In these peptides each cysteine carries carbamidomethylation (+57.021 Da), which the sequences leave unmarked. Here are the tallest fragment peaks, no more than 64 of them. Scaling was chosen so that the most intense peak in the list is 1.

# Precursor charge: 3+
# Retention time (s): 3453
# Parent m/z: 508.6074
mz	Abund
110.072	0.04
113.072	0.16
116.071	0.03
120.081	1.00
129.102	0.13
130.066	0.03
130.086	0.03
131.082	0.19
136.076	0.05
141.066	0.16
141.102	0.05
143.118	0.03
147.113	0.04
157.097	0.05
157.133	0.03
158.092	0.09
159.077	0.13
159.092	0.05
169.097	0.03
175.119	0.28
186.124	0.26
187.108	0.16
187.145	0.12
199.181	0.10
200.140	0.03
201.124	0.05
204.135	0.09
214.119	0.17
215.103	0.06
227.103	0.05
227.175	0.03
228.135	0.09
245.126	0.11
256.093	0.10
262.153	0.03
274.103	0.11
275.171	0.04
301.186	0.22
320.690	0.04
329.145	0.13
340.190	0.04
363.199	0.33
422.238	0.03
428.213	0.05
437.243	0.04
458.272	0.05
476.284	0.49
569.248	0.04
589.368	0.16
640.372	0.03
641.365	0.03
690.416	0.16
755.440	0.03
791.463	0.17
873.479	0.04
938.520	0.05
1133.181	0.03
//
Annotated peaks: 175.119 = y1; 262.153 = y2; 363.199 = y3; 476.284 = y4; 589.368 = y5; 690.416 = y6; 791.463 = y7; 159.077 = b2; 274.103 = b3; 158.092 = y1-NH3; 245.126 = y2-NH3; 458.272 = y4-H2O; 141.066 = b2-H2O; 256.093 = b3-H2O; 131.082 = a2; 186.124 = internal-VN-CO; 187.108 = internal-DV-CO; 199.181 = internal-IL-CO; 214.119 = internal-VN; 215.103 = internal-DV; 227.175 = internal-IL; 329.145 = internal-DVN; 428.213 = internal-DVNV; 120.081 = F immonium
Peptide: GTDVNVFTTILTSR [firm]
PTMs: none
Molecular formula: C66H110N18O23
Calculated mass: 1522.7991 Da
Precursor mass error: +0.8 ppm
Species: Mus musculus
Measured neutral mass: 1522.800 Da
Order not fixed by the main ion series: G1-T2, V4-F7

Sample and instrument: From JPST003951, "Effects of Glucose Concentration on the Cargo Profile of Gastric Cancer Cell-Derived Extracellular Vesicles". In terms of species, the sample is from Mus musculus. Recorded for this sample: strain: GAN-KP gastric cancer cells; material: extracellular vesicles from conditioned medium. For digestion, trypsin was used. MS used: Q Exactive.